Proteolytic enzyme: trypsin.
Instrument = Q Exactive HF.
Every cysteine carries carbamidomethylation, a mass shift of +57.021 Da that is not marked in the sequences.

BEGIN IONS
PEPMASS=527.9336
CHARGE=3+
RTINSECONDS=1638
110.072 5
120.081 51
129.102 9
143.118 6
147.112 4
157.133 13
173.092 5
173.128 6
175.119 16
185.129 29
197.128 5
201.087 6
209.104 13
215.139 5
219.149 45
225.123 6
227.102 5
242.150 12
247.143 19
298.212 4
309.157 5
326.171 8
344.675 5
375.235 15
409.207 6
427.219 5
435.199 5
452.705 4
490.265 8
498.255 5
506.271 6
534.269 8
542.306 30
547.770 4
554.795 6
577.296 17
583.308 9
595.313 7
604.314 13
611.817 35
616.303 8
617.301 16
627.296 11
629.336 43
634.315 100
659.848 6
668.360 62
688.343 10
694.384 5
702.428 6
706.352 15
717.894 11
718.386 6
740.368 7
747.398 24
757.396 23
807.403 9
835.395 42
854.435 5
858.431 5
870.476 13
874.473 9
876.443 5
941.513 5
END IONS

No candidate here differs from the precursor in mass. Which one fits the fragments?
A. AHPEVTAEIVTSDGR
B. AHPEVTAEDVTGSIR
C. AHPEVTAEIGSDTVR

Best fit: C

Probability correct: 99%
Ions assigned: y6 634.315; b8 835.395; y7 747.398; y5 577.296; y1 175.119; b6-H2O 617.301; y3 375.235; b7 706.352; b2 209.104; internal PEVTAE 627.296; b7-H2O 688.343; a8 807.403; y4 490.265; y6-H2O 616.303; internal PEV 326.171; b5 534.269; a5 506.271; internal PEVT 427.219; y8 876.443; b4 435.199; internal PEVTA 498.255; b6-H2O++ 309.157; b7-H2O++ 344.675; y8-H2O 858.431; H immonium 110.072